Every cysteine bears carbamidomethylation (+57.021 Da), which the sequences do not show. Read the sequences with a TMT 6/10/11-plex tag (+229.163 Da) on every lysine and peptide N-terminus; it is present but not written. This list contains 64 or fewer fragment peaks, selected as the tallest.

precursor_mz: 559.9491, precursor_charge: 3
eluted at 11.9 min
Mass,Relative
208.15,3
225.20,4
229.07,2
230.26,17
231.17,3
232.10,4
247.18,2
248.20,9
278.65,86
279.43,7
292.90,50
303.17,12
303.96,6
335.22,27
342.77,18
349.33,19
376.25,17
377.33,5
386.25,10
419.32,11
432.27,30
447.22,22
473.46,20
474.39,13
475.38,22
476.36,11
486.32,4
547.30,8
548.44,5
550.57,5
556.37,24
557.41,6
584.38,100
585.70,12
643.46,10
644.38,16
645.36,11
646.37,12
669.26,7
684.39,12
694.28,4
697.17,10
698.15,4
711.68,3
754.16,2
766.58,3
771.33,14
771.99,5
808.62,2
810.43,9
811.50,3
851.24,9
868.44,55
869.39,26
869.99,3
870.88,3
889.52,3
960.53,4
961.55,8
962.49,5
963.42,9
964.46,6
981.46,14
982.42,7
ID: GCHILPSHDEGAR
Match probability: 0.99
Mods: only the fixed ones
Chemical formula: C67[13C]4H113N22[15N]O22S
Bond coverage: 9 of 12
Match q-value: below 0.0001
From protein: Polymeric immunoglobulin receptor (Pigr, O70570)
Location: 504-516
Observed mass: 1676.825 Da
Order not fixed by the main ion series: G1-C2, G11-R13
Matched peaks:
b(3)^2+ 292.90
y(3) 303.17
y(6)^2+ 342.77
b(4)^2+ 349.33
y(7)^2+ 386.25
a(2) 419.32
y(4) 432.27
b(2) 447.22
y(5) 547.30
a(3) 556.37
b(3) 584.38
y(6) 684.39
y(7) 771.33
b(5) 810.43
b(5) isotope 811.50
y(8) 868.44
y(8) isotope 869.39
b(6)-H2O 889.52
y(9) 981.46
y(9) isotope 982.42

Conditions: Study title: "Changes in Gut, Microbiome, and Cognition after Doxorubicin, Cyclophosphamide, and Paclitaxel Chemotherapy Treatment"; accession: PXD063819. organism=Mus musculus. Digestion of the proteins employed trypsin. The spectra were recorded on Orbitrap Eclipse. Fragment masses are of low resolution, good to about 0.5 m/z.